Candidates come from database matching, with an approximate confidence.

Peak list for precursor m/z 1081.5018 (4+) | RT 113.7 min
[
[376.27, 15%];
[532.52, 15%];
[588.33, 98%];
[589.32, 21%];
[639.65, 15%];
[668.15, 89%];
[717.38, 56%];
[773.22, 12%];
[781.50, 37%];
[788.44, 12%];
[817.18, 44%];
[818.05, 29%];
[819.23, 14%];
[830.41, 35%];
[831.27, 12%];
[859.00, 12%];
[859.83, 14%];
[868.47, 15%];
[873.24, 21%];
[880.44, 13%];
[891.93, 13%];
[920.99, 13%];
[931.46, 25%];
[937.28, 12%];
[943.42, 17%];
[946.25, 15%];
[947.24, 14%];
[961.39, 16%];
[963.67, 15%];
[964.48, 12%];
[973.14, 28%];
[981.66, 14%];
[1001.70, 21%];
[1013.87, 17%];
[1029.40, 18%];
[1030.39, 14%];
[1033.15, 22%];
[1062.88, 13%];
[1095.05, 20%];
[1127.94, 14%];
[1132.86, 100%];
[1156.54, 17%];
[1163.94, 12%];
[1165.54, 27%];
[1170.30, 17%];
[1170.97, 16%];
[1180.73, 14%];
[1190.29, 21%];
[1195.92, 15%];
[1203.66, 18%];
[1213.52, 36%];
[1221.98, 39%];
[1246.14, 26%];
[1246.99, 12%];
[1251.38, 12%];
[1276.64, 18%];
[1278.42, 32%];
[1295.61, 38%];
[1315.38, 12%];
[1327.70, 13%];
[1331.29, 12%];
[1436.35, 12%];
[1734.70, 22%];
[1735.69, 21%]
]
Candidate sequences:
#1 (+229.16)-MDTGVEVSDIGSQDAPIILS(+79.97)DS(+79.97)EEEEMIILEPDK(+229.16) (60%)
#2 (+229.16)-MDTGVEVSDIGS(+79.97)QDAPIILS(+79.97)DSEEEEMIILEPDK(+229.16) (15%)
#3 (+229.16)-MDTGVEVSDIGS(+79.97)QDAPIILSDS(+79.97)EEEEMIILEPDK(+229.16) (15%)
The site of the modification is ambiguous.
Peak assignments under the best match:
[
[376.27, 15%] y1;
[532.52, 15%] n/a;
[588.33, 98%] y3;
[589.32, 21%] y3 iso1;
[639.65, 15%] n/a;
[668.15, 89%] n/a;
[717.38, 56%] y4;
[773.22, 12%] n/a;
[781.50, 37%] n/a;
[788.44, 12%] n/a;
[817.18, 44%] n/a;
[818.05, 29%] n/a;
[819.23, 14%] n/a;
[830.41, 35%] y5;
[831.27, 12%] y5 iso1;
[859.00, 12%] n/a;
[859.83, 14%] n/a;
[868.47, 15%] n/a;
[873.24, 21%] n/a;
[880.44, 13%] n/a;
[891.93, 13%] n/a;
[920.99, 13%] n/a;
[931.46, 25%] n/a;
[937.28, 12%] n/a;
[943.42, 17%] y6 or b7-H2O;
[946.25, 15%] n/a;
[947.24, 14%] n/a;
[961.39, 16%] b7;
[963.67, 15%] n/a;
[964.48, 12%] n/a;
[973.14, 28%] b17^2+;
[981.66, 14%] n/a;
[1001.70, 21%] n/a;
[1013.87, 17%] n/a;
[1029.40, 18%] b18^2+;
[1030.39, 14%] n/a;
[1033.15, 22%] n/a;
[1062.88, 13%] n/a;
[1095.05, 20%] n/a;
[1127.94, 14%] n/a;
[1132.86, 100%] n/a;
[1156.54, 17%] n/a;
[1163.94, 12%] n/a;
[1165.54, 27%] n/a;
[1170.30, 17%] n/a;
[1170.97, 16%] n/a;
[1180.73, 14%] n/a;
[1190.29, 21%] y17^2+;
[1195.92, 15%] n/a;
[1203.66, 18%] n/a;
[1213.52, 36%] n/a;
[1221.98, 39%] n/a;
[1246.14, 26%] n/a;
[1246.99, 12%] n/a;
[1251.38, 12%] n/a;
[1276.64, 18%] b10;
[1278.42, 32%] n/a;
[1295.61, 38%] n/a;
[1315.38, 12%] n/a;
[1327.70, 13%] n/a;
[1331.29, 12%] n/a;
[1436.35, 12%] n/a;
[1734.70, 22%] b15;
[1735.69, 21%] b15 iso1
]

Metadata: The sample originates from Homo sapiens. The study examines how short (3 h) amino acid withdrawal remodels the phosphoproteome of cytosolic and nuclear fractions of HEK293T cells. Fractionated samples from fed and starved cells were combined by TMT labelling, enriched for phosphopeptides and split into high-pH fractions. Digestion was done with trypsin. Note that the data were acquired on Orbitrap Fusion Lumos with CID fragmentation. Low-resolution MS/MS; allow 0.5 m/z on fragment masses.